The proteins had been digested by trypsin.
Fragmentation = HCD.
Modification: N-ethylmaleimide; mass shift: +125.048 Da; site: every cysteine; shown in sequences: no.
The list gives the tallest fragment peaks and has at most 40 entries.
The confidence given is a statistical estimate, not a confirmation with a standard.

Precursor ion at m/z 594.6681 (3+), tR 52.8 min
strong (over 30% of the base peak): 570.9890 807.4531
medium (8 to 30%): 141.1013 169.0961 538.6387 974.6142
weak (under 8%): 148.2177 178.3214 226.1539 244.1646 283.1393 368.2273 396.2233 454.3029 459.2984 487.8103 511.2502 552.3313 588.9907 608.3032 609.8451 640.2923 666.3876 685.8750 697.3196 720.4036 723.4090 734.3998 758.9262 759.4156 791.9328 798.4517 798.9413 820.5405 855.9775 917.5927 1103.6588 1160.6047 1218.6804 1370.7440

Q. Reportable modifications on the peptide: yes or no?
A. No, none.

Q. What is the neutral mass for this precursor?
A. 1780.982 Da, obtained as 3 × (m/z − 1.00728).

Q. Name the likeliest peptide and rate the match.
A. APPANLDEGPPLRPLPK
Chance of being right: 0.99
Other candidates: none in contention

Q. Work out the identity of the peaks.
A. 807.45 = y15++ | 570.99 = y16+++ | 141.10 = a2 | 169.10 = b2 | 538.64 = y15+++ | 974.61 = y9 | 723.41 = y13++ | 244.16 = y2 | 758.93 = y14++ | 917.59 = y8 | 1218.68 = y11 | 283.14 = internal PAN | 487.81 = y9++ | 1103.66 = y10 | 552.33 = y10++ | 511.25 = internal PANLD | 820.54 = y7 | 798.94 = y15-NH3++ | 609.85 = y11++ | 855.98 = y16++ | 608.30 = internal PPANLD | 454.30 = y4 | 396.22 = internal PANL | 666.39 = y12++ | 798.45 = y15-H2O++ | 459.30 = y8++ | 226.15 = y2-H2O | 588.99 = precursor-NH3+++ | 640.29 = internal PANLDE